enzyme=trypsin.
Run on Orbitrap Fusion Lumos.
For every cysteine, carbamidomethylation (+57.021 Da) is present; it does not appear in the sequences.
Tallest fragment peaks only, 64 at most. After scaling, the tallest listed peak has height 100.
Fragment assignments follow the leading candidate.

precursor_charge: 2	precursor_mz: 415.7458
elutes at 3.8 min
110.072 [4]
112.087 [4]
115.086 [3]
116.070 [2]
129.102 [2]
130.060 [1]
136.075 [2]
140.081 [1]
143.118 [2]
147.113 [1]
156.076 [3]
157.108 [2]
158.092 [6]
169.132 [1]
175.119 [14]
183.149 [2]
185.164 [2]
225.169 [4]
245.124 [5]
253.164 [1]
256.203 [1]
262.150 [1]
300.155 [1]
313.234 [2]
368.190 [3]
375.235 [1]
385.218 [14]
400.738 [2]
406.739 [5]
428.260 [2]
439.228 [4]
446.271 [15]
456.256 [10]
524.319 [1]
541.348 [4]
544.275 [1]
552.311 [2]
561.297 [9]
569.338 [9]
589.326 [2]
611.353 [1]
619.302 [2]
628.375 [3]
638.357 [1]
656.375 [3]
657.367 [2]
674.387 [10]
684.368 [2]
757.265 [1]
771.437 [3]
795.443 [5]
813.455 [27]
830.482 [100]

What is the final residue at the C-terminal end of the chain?
The residue is arginine (R).

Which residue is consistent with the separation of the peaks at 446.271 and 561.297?
Gap 115.026: aspartate (D), residue mass 115.027.

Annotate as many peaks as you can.
* 830.48 = parent
* 446.27 = y4
* 175.12 = y1
* 385.22 = b3
* 674.39 = y6
* 456.26 = b4
* 561.30 = y5
* 569.34 = b5
* 158.09 = y1-NH3
* 245.12 = y2-NH3
* 406.74 = parent-H2O^2
* 112.09 = imm. R-NH3
* 541.35 = a5
* 439.23 = b4-NH3
* 656.38 = b6
* 628.38 = a6
* 368.19 = b3-NH3
* 157.11 = y1-H2O
* 552.31 = b5-NH3
* 428.26 = y4-H2O
* 262.15 = y2
* 638.36 = b6-H2O
* 253.16 = b2-NH3
* 375.24 = y3
* 300.16 = int LDA
* 544.28 = y5-NH3

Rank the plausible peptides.
1) RLDALSR | confident, 99%

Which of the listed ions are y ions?
y1, y2, y3, y4, y5 and y6.